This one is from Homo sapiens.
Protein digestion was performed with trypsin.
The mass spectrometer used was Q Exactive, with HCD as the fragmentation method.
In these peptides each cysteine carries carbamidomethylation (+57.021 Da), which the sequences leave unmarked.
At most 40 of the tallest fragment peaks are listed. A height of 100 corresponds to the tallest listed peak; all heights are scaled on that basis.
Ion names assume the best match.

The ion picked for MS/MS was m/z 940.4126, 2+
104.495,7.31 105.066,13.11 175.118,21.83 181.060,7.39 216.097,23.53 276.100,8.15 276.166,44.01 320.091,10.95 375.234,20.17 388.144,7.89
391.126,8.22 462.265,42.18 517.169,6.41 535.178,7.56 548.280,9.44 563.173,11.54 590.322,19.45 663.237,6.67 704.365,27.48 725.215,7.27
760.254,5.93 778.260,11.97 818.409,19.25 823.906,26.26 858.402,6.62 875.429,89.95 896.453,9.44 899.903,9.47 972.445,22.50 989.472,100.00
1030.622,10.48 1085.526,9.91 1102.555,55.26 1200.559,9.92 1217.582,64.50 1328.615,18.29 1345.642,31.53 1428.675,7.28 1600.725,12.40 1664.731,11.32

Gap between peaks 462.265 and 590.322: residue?
Here the gap is 128.057, a match for glutamine (Q) with its residue mass of 128.059.

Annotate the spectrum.
175.12 → y1
276.17 → y2
375.23 → y3
462.27 → y4
590.32 → y5
704.37 → y6
818.41 → y7
875.43 → y8
989.47 → y9
1102.56 → y10
1217.58 → y11
1345.64 → y12
1664.73 → y15
216.10 → b2
388.14 → b4
535.18 → b5
663.24 → b6
778.26 → b7
858.40 → y8-17
972.45 → y9-17
1085.53 → y10-17
1200.56 → y11-17
1328.62 → y12-17
1428.68 → y13-64
1600.73 → y15-64
517.17 → b5-18
760.25 → b7-18
276.10 → int. M[+15.9949]Q
320.09 → int. GDM[+15.9949]
391.13 → int. DM[+15.9949]Q

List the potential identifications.
SQGDM[+15.9949]QDLNGNNQSVTR
Est. probability: 99%